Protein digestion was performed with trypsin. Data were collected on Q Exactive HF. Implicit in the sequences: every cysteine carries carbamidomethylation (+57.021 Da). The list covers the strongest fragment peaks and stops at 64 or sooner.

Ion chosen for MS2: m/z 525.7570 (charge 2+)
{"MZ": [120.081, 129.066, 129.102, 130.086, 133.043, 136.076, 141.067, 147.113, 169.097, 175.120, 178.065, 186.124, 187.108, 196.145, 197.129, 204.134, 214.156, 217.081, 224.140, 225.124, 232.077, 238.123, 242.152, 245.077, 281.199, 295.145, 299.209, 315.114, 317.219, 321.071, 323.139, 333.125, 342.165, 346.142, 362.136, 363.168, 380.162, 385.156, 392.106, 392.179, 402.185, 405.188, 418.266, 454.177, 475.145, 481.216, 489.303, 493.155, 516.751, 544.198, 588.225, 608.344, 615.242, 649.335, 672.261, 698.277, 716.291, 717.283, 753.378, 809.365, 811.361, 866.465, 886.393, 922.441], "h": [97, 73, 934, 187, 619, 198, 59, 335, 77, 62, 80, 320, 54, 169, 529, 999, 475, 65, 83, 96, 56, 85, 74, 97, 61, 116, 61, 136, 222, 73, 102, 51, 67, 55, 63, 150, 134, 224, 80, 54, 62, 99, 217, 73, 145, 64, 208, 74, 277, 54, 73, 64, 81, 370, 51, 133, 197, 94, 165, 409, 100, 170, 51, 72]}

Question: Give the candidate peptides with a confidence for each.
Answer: QLCCATIGK (prob. 99%)

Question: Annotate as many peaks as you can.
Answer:
129.102,y(1)-H2O
130.086,y(1)-NH3
133.043,imm C(cam)
147.113,y(1)
186.124,y(2)-H2O
187.108,y(2)-NH3
204.134,y(2)
214.156,a(2)
224.140,b(2)-H2O
225.124,b(2)-NH3
232.077,internal CA
242.152,b(2)
299.209,y(3)-H2O
315.114,internal CAT-H2O
317.219,y(3)
321.071,internal CC
333.125,internal CAT
385.156,b(3)-NH3
392.106,internal CCA
402.185,b(3)
405.188,y(7)++
418.266,y(4)
489.303,y(5)
493.155,internal CCAT
516.751,parent-H2O++
544.198,b(4)-H2O
615.242,b(5)-H2O
649.335,y(6)
716.291,b(6)-H2O
809.365,y(7)
886.393,b(8)-H2O
922.441,y(8)

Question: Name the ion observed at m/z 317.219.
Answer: Identity of m/z 317.219: y(3) - the last 3 residues (IGK), charge 1+.

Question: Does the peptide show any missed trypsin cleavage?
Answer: The peptide contains none.

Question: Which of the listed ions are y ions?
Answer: y1, y2, y3, y4, y5, y6, y7 and y8.

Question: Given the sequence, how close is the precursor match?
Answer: The calculated m/z equals 525.7572; accordingly, the error equals -0.3 ppm.